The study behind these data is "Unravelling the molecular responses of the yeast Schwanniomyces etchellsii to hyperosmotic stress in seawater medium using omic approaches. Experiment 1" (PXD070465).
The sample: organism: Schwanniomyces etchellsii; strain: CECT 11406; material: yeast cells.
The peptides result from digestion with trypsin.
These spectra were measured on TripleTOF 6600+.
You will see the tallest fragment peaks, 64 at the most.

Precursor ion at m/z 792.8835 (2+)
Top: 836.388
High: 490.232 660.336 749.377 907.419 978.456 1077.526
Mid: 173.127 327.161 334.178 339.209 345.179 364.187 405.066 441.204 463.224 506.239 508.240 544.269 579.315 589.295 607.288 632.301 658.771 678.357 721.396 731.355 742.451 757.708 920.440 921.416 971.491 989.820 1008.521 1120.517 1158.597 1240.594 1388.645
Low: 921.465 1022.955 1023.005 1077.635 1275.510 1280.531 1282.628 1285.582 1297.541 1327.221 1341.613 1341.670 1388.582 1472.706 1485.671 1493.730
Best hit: SGVTYVAAPSGSVM(ox)DK, moderate or SGVTYVAAP(ox)SGSVMDK, very low
Annotation under the best match: {"836.388": "y8", "907.419": "y9", "978.456": "y10", "1240.594": "y12", "1341.613": "y13", "345.179": "b4", "508.240": "b5", "678.357": "b7", "749.377": "b8", "1077.526": "b12", "327.161": "b4-H2O", "490.232": "b5-H2O", "589.295": "b6-H2O", "660.336": "b7-H2O", "1158.597": "b13-H2O", "334.178": "YVA internal", "364.187": "VTY internal"}